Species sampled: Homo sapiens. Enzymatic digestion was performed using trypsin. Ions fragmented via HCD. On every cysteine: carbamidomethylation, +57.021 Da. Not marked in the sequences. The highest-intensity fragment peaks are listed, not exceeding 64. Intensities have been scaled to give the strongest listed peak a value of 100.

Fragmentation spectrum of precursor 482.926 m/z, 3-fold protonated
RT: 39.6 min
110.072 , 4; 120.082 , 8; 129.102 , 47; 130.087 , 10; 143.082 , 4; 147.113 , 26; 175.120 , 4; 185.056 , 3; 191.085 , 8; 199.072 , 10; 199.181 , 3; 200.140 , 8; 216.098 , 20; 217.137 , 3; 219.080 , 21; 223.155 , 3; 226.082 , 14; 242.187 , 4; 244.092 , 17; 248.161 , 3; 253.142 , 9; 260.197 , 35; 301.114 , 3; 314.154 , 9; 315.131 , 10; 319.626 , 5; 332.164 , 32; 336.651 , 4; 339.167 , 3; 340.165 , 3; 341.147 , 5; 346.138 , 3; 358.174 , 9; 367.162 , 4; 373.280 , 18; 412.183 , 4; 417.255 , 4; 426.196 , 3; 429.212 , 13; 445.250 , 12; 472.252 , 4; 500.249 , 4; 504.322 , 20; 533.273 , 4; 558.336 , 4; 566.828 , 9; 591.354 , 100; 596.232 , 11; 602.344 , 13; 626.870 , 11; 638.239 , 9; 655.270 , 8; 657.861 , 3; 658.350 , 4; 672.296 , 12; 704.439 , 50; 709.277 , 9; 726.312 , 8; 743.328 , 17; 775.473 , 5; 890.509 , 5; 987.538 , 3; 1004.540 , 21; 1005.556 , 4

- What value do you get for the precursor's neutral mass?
  1445.756 Da, calculated as (m/z − 1.00728) × 3.

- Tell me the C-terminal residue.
  Lysine (K)

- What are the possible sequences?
  NEAKNDALSMIIK
Match confidence: almost certain, 99%
Other contenders: nothing close

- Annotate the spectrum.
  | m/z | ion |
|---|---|
| 147.113 | y1 +K |
| 260.197 | y2 +I |
| 373.280 | y3 +I |
| 504.322 | y4 +M |
| 591.354 | y5 +S |
| 704.439 | y6 +L |
| 775.473 | y7 +A |
| 890.509 | y8 +D |
| 1004.540 | y9 +N |
| 566.828 | y10 2+ +K |
| 602.344 | y11 2+ +A |
| 244.092 | b2 +NE |
| 315.131 | b3 +A |
| 672.296 | b6 +KND |
| 336.651 | b6 2+ |
| 743.328 | b7 +A |
| 129.102 | y1-H2O |
| 130.087 | y1-NH3 |
| 242.187 | y2-H2O |
| 657.861 | y12-H2O 2+ |
| 658.350 | y12-NH3 2+ |
| 226.082 | b2-H2O |
| 426.196 | b4-NH3 |
| 655.270 | b6-NH3 |
| 726.312 | b7-NH3 |
| 216.098 | a2 |
| 191.085 | SM-CO internal |
| 200.140 | AK internal |
| 219.080 | SM internal |
| 301.114 | NDA internal |
| 314.154 | LSM-H2O internal |
| 332.164 | LSM internal |
| 358.174 | KND internal |
| 429.212 | AKND internal |
| 445.250 | LSMI internal |

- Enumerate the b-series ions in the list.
  b2, b3, b6 and b7.